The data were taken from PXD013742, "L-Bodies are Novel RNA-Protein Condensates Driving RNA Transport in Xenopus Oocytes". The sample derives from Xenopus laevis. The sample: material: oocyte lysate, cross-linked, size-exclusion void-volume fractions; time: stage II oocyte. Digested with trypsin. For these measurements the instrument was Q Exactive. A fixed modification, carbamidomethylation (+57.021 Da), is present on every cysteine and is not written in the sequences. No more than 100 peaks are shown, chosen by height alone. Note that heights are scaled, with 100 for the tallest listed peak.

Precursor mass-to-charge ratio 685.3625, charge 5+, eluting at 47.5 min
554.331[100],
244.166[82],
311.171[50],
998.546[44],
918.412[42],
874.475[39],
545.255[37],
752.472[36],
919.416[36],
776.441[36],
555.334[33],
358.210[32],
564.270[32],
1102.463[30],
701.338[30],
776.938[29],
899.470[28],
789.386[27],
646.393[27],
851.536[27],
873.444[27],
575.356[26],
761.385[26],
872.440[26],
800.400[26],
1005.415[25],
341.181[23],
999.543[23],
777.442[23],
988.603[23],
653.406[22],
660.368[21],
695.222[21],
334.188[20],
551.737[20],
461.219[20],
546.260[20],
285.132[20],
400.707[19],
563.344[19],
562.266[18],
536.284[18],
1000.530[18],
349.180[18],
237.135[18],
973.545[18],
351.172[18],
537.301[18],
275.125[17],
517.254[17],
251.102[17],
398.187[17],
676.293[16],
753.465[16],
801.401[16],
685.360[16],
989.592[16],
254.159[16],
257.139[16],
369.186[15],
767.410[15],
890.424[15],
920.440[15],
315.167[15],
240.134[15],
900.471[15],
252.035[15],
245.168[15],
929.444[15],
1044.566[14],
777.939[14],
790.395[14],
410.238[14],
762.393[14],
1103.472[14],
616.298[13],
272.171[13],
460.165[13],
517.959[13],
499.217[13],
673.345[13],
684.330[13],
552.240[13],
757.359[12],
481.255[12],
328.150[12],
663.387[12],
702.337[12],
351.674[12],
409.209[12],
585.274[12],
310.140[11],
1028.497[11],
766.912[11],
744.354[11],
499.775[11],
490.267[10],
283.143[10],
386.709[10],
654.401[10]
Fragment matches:
244.166 y(2) +PK
358.210 y(3) +N
554.331 y(5) +PV
653.406 y(6) +V
752.472 y(7) +V
851.536 y(8) +V
988.603 y(9) +H
663.387 y(12)(2+) +TVH
776.441 y(14)(2+) +PE
517.959 y(14)(3+)
398.187 b(3) +IM[Oxidation]H
545.255 b(4) +F
929.444 b(7) +PTW
1028.497 b(8) +V
481.255 b(12)(3+)
341.181 y(3)-NH3
537.301 y(5)-NH3
334.188 b(3)-CH4SO
685.360 prec(5+)
310.140 int. PET-H2O
311.171 int. PVN
315.167 int. KGE
328.150 int. PET
410.238 int. VPVN
701.338 int. PETVHH
245.168 y(2)+i
546.260 b(4)+i
555.334 y(5)+i
702.337 int. PETVHH+i
776.938 y(14)(2+)+i
777.442 y(14)(2+)+2i
777.939 y(14)(2+)+3i
Potential peptides:
1. IM[Oxidation]HFPTWVDLKGEDSVPETVHHVVVPVNPK (highly likely)
Monoisotopic mass: 3421.7493 Da
Precursor error: +7.8 ppm
Backbone bonds with an ion: 14 of 29
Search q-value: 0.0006
From protein: ATP-dependent RNA helicase DDX1 (ddx1, A2VD92)